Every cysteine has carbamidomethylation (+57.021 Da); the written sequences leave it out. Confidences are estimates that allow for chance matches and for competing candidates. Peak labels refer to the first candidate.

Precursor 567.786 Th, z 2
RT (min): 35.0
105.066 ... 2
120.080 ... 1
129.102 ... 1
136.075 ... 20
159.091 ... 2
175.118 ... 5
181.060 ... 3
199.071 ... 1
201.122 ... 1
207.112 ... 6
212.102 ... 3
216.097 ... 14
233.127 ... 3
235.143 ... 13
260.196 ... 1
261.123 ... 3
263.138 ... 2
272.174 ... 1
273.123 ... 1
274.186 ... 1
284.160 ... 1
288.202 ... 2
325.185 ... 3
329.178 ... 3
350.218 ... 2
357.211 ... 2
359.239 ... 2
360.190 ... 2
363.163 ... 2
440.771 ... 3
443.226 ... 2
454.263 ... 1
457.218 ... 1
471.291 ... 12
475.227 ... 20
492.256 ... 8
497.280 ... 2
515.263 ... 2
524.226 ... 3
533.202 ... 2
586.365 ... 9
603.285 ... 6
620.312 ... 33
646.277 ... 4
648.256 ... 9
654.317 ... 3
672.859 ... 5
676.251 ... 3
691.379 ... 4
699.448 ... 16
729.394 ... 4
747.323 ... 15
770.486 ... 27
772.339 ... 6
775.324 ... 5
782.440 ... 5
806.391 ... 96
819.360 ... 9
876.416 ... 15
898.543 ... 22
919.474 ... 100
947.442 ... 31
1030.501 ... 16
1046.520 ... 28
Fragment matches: 175.118: y1 +R, 274.186: y2 +V, 492.256: y3 +W[+31.9898], 620.312: y4 +Q, 806.391: y5 +W, 919.474: y6 +L, 216.097: b2 +SQ, 329.178: b3 +L, 515.263: b4 +W, 475.227: y3-NH3, 603.285: y4-NH3, 1030.501: y7-NH3, 199.071: b2-NH3, 159.091: imm. W
Possible sequences:
  SQLWQW[+31.9898]VR (0.90)
Chemical formula: C52H75N15O14 | Explained intensity: 49% | Protein match: malate synthase (PPAR00522_LOCUS13351, A0A7S0V1W2) | Observed mass: 1133.557 Da | Stretches of unproven order: S1-Q2

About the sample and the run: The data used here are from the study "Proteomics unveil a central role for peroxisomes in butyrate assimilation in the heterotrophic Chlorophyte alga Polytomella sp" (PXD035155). Sampled organism(s): Polytomella sp. SAG 198.80. The protease used was trypsin. The peptides were measured on Q Exactive HF.